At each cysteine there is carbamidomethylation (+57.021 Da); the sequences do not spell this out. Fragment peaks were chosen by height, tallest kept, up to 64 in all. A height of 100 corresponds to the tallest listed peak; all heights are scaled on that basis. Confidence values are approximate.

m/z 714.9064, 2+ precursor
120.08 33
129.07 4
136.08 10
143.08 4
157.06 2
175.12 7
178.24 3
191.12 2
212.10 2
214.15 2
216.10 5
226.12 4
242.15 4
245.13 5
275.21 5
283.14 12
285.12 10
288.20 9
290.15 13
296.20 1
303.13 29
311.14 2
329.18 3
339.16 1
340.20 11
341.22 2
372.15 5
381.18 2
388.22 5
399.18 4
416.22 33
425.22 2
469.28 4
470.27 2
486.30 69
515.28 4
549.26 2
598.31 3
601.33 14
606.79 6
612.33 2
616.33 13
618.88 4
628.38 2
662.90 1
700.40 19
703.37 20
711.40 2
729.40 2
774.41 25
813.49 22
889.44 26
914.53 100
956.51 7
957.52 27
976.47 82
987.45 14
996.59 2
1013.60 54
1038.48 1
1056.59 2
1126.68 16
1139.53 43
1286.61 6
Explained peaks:
275.21,y2 +KK
486.30,y4 +PN
601.33,y5 +D
700.40,y6 +V
813.49,y7 +L
914.53,y8 +T
1013.60,y9 +V
1126.68,y10 +L
303.13,b3 +SSQ
416.22,b4 +L
515.28,b5 +V
616.33,b6 +T
469.28,y4-NH3
618.88,y11-H2O++
157.06,b2-H2O
285.12,b3-H2O
399.18,b4-NH3
711.40,b7-H2O
388.22,a4
212.10,internal PN
214.15,internal QL-CO
216.10,internal SQ
242.15,internal QL
329.18,internal SQL
340.20,internal PNK
341.22,internal QLV
Interpretation: SSQLVTLVDPNKK, almost certain
Modified residues: none
Chemical formula: C62H109N17O21
Precursor mass error: -0.1 ppm
Intensity explained: 52%
Bonds covered: 8 of 12
Protein: NADH-cytochrome b5 reductase (LOC113508463, A0A7E5X2B7)
Protein positions: 50-62
Neutral mass: 1427.798 Da
Order taken from the database: S1-Q3, P10-N11

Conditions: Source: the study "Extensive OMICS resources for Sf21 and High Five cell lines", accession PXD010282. Species listed for the study: Spodoptera frugiperda and Trichoplusia ni. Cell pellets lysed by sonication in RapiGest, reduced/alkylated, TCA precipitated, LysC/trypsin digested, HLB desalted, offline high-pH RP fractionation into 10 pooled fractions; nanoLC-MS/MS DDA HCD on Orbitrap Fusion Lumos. Digested with trypsin. Charge deconvolution was applied to those fragments whose charge was readable.